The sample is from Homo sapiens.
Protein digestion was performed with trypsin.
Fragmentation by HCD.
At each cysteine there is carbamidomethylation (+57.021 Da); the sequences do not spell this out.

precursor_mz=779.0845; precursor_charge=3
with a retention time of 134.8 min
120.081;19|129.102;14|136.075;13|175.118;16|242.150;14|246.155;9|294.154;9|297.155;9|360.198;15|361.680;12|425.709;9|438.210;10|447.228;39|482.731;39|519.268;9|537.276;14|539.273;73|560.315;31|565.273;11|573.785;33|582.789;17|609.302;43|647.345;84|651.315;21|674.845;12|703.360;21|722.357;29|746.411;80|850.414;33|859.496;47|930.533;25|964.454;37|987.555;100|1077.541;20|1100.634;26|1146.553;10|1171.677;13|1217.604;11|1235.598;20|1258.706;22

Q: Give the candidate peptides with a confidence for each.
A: [+43.0058]-LHGSVGGAQNLSALGALVSLSNAR
Estimated probability: 99%

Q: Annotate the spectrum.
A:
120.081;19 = ?|129.102;14 = a1|136.075;13 = ?|175.118;16 = y1|242.150;14 = int ALG|246.155;9 = y2|294.154;9 = b2|297.155;9 = ?|360.198;15 = y3|361.680;12 = b8++|425.709;9 = b9++|438.210;10 = b4|447.228;39 = y4|482.731;39 = b10++|519.268;9 = b5-H2O|537.276;14 = b5|539.273;73 = b11++|560.315;31 = y5|565.273;11 = ?|573.785;33 = b12-H2O++|582.789;17 = b12++|609.302;43 = b13-H2O++|647.345;84 = y6|651.315;21 = b7|674.845;12 = b14++|703.360;21 = b15++|722.357;29 = b8|746.411;80 = y7|850.414;33 = b9|859.496;47 = y8|930.533;25 = y9|964.454;37 = b10|987.555;100 = y10|1077.541;20 = b11|1100.634;26 = y11|1146.553;10 = b12-H2O|1171.677;13 = y12|1217.604;11 = b13-H2O|1235.598;20 = b13|1258.706;22 = y13

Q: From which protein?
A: Proline-, glutamic acid- and leucine-rich protein 1 (PELP1, Q8IZL8), residues 75 to 98.